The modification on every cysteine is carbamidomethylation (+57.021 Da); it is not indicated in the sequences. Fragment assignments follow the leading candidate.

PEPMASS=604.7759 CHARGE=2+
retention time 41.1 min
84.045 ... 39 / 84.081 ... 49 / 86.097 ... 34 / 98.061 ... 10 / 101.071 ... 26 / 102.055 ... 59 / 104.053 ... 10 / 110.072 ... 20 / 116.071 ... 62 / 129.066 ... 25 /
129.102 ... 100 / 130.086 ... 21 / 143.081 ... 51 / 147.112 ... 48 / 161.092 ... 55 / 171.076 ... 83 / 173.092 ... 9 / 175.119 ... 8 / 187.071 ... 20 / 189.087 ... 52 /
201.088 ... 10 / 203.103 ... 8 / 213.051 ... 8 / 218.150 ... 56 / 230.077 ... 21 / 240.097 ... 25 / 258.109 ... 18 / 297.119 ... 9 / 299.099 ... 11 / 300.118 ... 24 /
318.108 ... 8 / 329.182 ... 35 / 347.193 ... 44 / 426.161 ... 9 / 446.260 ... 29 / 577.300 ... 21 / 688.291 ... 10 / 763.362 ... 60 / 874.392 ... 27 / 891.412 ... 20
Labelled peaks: 147.112: y1 +K | 218.150: y2 +A | 347.193: y3 +E | 446.260: y4 +V | 577.300: y5 +M | 763.362: y7 +GE | 891.412: y8 +Q | 189.087: b2 +ST | 129.102: y1-18 | 130.086: y1-17 | 329.182: y3-18 | 874.392: y8-17 | 171.076: b2-18 | 300.118: b3-18 | 161.092: a2 | 173.092: internal EA-28 | 187.071: internal GE | 201.088: internal EA | 240.097: internal EQ-18 | 258.109: internal EQ | 318.108: internal GEM | 84.045: imm(E-18) | 84.081: imm(K-17) | 101.071: imm(Q) | 102.055: imm(E) | 104.053: imm(M)
Putative IDs:
1) STEQGEMVEAK 0.99
Calculated monoisotopic mass: 1207.5391 Da; Intensity explained: 77%; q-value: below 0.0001; Protein: phosphoenolpyruvate carboxylase (PEPC17, I1LCU6); Location: 763-773; Protein's organism: Glycine max; Neutral mass: 1207.537 Da; Residues whose order the peaks leave open: S1-T2, G5-E6

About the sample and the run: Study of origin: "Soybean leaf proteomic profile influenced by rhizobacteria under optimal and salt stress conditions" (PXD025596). Material from Glycine max was analysed. The sample: material: leaf; setting: growth chamber, vermiculite; time: 28 days after planting. The digestion used trypsin. Mass spectrometer used: Q Exactive HF.